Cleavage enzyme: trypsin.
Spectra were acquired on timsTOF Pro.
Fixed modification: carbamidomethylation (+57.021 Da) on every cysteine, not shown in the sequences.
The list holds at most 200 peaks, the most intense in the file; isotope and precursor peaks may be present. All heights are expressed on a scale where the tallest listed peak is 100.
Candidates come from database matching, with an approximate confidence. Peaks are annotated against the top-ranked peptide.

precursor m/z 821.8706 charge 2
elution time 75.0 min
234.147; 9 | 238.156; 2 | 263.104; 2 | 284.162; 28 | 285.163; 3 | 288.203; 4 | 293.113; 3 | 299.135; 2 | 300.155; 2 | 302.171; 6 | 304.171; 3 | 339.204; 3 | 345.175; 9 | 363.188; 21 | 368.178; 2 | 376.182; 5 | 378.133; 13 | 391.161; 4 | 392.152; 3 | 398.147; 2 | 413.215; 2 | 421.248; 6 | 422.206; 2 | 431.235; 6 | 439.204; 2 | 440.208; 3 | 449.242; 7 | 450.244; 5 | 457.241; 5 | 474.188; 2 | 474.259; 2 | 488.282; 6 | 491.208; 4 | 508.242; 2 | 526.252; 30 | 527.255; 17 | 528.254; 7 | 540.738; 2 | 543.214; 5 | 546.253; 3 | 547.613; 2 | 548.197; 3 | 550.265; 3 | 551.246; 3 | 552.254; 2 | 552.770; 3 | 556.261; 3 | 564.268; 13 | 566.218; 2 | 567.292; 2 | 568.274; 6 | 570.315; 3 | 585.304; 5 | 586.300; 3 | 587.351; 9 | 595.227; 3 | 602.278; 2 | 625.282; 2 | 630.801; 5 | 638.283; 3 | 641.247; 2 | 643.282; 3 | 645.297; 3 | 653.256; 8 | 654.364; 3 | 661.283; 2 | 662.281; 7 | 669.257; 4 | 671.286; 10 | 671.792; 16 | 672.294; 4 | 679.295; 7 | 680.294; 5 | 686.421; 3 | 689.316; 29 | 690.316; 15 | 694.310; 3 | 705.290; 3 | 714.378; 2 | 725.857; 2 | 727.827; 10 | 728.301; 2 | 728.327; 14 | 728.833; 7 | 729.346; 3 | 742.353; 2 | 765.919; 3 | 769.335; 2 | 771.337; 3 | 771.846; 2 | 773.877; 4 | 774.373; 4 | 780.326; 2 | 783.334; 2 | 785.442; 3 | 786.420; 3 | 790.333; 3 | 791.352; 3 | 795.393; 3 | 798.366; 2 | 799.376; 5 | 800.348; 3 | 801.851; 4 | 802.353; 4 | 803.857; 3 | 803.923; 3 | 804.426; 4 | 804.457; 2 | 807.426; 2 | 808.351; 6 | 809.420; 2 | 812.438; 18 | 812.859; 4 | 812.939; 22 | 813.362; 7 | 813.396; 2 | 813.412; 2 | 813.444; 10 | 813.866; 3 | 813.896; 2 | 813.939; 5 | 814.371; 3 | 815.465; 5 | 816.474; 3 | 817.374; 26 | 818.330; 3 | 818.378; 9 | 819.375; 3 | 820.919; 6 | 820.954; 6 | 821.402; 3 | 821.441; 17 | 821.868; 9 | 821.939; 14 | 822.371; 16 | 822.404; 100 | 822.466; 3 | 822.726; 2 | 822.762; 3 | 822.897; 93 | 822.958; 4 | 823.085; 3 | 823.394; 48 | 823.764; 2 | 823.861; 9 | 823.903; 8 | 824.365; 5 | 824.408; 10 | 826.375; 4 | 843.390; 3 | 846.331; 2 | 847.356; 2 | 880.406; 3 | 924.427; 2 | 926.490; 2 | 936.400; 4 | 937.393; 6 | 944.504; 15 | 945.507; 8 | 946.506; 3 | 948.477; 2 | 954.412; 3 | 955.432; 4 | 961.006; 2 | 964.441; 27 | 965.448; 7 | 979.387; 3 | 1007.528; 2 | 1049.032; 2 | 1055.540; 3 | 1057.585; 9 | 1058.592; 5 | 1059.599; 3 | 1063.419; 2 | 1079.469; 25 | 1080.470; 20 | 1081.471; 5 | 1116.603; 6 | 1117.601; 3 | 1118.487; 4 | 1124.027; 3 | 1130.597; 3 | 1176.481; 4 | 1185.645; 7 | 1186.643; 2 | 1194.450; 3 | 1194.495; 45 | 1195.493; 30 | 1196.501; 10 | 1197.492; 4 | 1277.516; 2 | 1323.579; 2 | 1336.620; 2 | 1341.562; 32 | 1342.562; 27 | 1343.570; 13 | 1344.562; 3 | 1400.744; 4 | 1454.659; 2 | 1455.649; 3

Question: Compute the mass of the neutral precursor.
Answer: 1641.727 Da, found by subtracting 1.00728 from the m/z and multiplying the difference by 2.

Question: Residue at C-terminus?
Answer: Lysine (K)

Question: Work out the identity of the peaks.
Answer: y(9) 1194.495; y(10) 1341.562; y(4) 526.252; y(9) 13C 1195.493; y(5) 689.316; b(3)-H2O 284.162; y(7) 964.441; y(10) 13C 1342.562; y(6) 817.374; y(8) 1079.469; y(3) 363.188; y(8) 13C 1080.470; y(4) 13C 527.255; precursor 2+ 13C 822.371; y(10) 2+ 13C 671.792; y(5) 13C 690.316; y(11) 2+ 13C 728.327; b(5) 564.268; y(10) 13C2 1343.570; FDD internal 378.133; y(10) 2+ 671.286; y(11) 2+ 727.827; y(9) 13C2 1196.501; precursor 2+ 821.868; y(6) 13C 818.378; y(2) 234.147; y(3)-H2O 345.175; y(10)-H2O 2+ 662.281; b(6) 679.295; y(4) 13C2 528.254; y(11) 2+ 13C2 728.833; y(7) 13C 965.448; precursor-NH3 2+ 813.362; b(4) 449.242; b(7)-H2O 808.351; b(3) 302.171; a(4) 421.248; b(8)-NH3 937.393; b(6) 13C 680.294; y(8) 13C2 1081.471; DFQ internal 391.161; precursor-H2O 2+ 812.859; y(10) 2+ 13C2 672.294; y(9)-H2O 1176.481; b(5)-H2O 546.253; y(6)-NH3 800.348; y(10) 13C3 1344.562; y(12) 2+ 771.337; y(6) 13C2 819.375; b(3)-H2O 13C 285.163; YE internal 293.113; FD internal 263.104; y(11) 1454.659; y(4)-H2O 508.242; b(6)-H2O 661.283

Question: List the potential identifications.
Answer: TSIFDDFQYYESK
Estimated probability: 0.99
Runners-up: none in contention

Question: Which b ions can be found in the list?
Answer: b3, b4, b5 and b6.

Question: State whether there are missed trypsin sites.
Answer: No, none.

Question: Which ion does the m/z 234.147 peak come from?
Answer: m/z 234.147 is assigned as y(2), that is, the last 2 residues (SK), charge 1+.